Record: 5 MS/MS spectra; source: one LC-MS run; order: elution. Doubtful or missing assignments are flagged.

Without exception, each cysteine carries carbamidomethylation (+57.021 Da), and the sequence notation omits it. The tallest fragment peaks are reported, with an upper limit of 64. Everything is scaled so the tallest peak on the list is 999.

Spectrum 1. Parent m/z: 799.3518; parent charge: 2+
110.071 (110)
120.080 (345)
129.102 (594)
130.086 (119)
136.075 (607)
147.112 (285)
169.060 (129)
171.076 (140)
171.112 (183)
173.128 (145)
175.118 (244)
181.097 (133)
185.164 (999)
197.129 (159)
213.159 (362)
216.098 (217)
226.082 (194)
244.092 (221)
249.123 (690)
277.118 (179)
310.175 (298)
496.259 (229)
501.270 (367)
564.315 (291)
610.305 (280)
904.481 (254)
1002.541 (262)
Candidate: VLNEECDQNWYK
Probability: 0.90
Peak assignments: 129.102 is y1-H2O+ | 130.086 is y1-NH3+ | 136.075 is immonium Y | 147.112 is y1+ | 185.164 is a2+ | 213.159 is b2+ | 310.175 is y2+ | 496.259 is y3+ | 610.305 is y4+

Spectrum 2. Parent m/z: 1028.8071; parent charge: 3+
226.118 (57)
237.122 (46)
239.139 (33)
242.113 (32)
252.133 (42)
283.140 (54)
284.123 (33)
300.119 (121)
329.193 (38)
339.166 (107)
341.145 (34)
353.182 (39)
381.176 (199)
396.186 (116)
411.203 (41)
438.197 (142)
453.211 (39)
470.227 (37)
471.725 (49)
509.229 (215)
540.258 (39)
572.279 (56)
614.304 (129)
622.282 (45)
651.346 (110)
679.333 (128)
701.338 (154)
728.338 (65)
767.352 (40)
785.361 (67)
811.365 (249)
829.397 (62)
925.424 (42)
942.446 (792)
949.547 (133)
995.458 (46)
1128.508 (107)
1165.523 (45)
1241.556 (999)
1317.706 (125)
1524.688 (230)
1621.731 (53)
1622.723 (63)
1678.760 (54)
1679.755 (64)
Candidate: no confident match

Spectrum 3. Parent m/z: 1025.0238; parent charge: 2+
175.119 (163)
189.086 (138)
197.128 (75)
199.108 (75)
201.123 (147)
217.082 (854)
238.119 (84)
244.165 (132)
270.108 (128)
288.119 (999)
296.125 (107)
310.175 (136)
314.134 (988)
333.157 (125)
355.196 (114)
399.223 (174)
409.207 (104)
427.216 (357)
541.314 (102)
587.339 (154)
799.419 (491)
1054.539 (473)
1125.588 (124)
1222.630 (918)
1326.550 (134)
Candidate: SEALPTDLPAPSAPDLTEPK
Probability: 0.90
Peak assignments: 189.086 is a2+ | 199.108 is internal-PT | 217.082 is b2+ | 244.165 is y2+ | 270.108 is b3-H2O+ | 288.119 is b3+ | 296.125 is internal-PTD-H2O | 314.134 is internal-PTD | 355.196 is y3-H2O+ | 427.216 is internal-LPTD | 587.339 is y5+ | 799.419 is y7+ | 1054.539 is y10+ | 1125.588 is y11+ | 1222.630 is y12+

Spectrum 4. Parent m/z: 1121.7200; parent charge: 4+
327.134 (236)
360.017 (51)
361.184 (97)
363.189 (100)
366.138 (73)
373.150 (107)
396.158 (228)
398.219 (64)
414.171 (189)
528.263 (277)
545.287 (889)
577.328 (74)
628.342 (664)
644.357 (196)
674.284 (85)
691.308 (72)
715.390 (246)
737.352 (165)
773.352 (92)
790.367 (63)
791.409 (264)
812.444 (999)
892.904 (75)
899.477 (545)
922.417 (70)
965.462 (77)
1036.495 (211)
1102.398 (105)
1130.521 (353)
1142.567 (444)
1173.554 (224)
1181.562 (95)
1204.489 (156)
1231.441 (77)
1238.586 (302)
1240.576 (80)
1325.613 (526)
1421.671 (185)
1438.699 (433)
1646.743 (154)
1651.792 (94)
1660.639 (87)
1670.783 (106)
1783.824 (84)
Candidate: YYSYYCDEHFETPSGSYWDHIHCTQDGWSPAVPCLR
Probability: 0.90
Peak assignments: 327.134 is b2+ | 396.158 is b3-H2O+ | 398.219 is y7-NH3++ | 414.171 is b3+ | 528.263 is y4-NH3+ | 545.287 is y4+ | 644.357 is y5+ | 715.390 is y6+ | 812.444 is y7+ | 899.477 is y8+ | 1142.567 is y10+ | 1240.576 is y11-NH3+ | 1646.743 is y14+ | 1783.824 is y15+

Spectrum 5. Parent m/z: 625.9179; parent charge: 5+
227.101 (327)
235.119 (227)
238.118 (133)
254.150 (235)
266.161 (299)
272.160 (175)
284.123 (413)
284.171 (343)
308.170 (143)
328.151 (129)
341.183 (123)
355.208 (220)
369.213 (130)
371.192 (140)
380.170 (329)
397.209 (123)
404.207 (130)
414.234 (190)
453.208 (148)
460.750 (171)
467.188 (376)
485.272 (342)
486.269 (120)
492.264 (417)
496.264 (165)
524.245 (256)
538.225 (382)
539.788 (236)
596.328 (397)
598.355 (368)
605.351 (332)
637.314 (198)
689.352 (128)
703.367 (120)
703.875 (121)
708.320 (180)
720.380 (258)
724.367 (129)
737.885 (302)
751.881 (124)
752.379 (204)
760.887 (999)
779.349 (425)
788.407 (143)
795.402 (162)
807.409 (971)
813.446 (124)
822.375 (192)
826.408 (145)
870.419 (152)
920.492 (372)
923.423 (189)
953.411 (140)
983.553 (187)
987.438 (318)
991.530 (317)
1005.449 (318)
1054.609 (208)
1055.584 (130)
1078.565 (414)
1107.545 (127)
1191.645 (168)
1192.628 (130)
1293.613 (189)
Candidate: no reliable match

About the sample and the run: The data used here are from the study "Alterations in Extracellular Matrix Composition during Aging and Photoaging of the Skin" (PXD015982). Species: Homo sapiens. Sample details: material: skin, inner arm (sun-protected); extract: cellular fraction (NaCl/CHAPS). The sample was digested using trypsin. Run on LTQ Orbitrap Velos.